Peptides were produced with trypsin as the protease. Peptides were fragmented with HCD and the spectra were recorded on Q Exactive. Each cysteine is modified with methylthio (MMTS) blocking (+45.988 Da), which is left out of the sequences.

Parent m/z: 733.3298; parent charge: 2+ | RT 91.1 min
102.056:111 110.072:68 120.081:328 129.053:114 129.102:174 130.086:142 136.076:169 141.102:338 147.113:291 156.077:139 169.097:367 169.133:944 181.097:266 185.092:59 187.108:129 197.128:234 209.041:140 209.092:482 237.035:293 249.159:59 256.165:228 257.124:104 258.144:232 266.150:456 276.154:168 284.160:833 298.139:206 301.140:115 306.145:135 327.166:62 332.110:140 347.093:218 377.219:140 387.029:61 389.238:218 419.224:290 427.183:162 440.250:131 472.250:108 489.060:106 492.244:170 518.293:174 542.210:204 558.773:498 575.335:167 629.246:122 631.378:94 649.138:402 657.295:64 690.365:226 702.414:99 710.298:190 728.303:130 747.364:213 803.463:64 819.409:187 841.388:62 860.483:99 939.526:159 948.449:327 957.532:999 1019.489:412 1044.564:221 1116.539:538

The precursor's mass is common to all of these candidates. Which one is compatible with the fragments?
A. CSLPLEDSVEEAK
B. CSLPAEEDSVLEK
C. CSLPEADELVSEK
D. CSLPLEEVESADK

B (CSLPAEEDSVLEK).

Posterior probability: 0.99
Peak annotations: 1116.539 y10 | 558.773 y10 2+ | 1019.489 y9 | 948.449 y8 | 237.035 b2 | 147.113 y1 | 258.144 y2-H2O | 690.365 y6 | 389.238 y3 | 298.139 internal PAE | 542.210 internal PAEED | 819.409 y7 | 129.102 y1-H2O | 276.154 y2 | 575.335 y5 | 427.183 internal PAEE | 130.086 y1-NH3 | 332.110 b3-H2O | 209.041 a2 | 629.246 b6-H2O | 102.056 Imm-E